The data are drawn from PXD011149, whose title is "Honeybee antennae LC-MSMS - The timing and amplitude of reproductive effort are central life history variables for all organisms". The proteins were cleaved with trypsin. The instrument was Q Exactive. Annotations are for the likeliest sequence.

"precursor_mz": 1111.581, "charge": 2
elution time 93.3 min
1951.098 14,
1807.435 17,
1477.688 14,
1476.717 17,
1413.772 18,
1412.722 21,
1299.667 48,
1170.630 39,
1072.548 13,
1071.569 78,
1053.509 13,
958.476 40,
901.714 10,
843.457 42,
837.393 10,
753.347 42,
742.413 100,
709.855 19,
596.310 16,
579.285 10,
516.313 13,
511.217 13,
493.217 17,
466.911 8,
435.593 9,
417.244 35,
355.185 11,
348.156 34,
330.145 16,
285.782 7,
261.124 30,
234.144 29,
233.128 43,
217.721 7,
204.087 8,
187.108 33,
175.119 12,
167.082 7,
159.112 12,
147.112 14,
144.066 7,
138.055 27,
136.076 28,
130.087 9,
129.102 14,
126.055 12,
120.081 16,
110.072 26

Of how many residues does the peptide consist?
Peptide length = 20 residues.

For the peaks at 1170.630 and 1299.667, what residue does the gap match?
Observed difference: 129.037. Matching residue: glutamate (E). Residue mass: 129.043.

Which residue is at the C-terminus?
K = lysine.

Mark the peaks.
m/z 147.112: y1 +K
m/z 417.244: y4 +AQA
m/z 516.313: y5 +V
m/z 742.413: y7 +PE
m/z 843.457: y8 +T
m/z 958.476: y9 +D
m/z 1071.569: y10 +L
m/z 1170.630: y11 +V
m/z 1299.667: y12 +E
m/z 187.108: b2 +SV
m/z 129.102: y1-18
m/z 130.087: y1-17
m/z 159.112: a2
m/z 233.128: internal PY-28
m/z 261.124: internal PY
m/z 330.145: internal PYS-18
m/z 348.156: internal PYS
m/z 511.217: internal PYSY
m/z 753.347: internal PYSYLE
m/z 136.076: imm Y

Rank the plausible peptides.
SVIPYSYLEVLDTPEVAQAK
Estimated probability: 0.99

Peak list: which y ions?
y1, y4, y5, y7, y8, y9, y10, y11 and y12.